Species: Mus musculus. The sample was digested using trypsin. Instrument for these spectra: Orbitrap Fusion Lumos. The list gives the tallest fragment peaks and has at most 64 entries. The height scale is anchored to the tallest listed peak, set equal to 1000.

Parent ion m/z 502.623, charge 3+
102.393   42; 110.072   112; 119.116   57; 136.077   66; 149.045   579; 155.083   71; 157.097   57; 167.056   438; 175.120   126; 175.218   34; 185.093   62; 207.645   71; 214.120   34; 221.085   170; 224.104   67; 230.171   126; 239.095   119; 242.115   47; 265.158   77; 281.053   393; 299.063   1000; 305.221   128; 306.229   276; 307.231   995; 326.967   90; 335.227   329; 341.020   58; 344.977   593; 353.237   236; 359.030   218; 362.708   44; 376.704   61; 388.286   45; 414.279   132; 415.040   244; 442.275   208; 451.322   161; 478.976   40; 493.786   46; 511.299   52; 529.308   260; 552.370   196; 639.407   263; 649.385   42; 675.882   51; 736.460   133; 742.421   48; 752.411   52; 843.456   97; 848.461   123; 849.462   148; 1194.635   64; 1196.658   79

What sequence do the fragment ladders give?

The uncharged mass of the precursor at m/z 502.623 (3+) is 1504.847 Da.

y ladder from the C-terminus, baseline water + proton = 19.018:
y1 451.322: +432.304 = K(+304.21)
y2 552.370: +101.048 = T
y3 639.407: +87.037 = S
y4 736.460: +97.053 = P
Remainder from the last y ion to MH+: 769.39 = a stretch of undetermined residues

b series from the N-terminal end, starting value H+ (1.007):
b1 442.275: +441.268 = H with the terminal +304.21
b2 529.308: +87.033 = S

Given the precursor mass, the b ion at 529.308 and the y ion at 736.460 break bonds that are 241.09 apart: a stretch of undetermined residues

These steps get as far as (+304.21)-HS[gap 241.09]PSTK(+304.21), leaving the gaps open.

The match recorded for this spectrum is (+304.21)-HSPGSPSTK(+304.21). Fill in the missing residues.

- PGS: calculated 241.106, observed 241.09
The whole peptide comes to 1504.849 Da, against 1504.847 measured.

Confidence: 90%
Assignments: 451.32: y1, 552.37: y2, 639.41: y3, 736.46: y4, 442.28: b1, 529.31: b2, 265.16: b2²⁺, 511.30: b2-H2O, 752.41: b5-H2O, 376.70: b5-H2O²⁺, 849.46: b6-H2O, 414.28: a1, 224.10: SPG-H2O internal, 242.12: SPG internal, 110.07: immonium H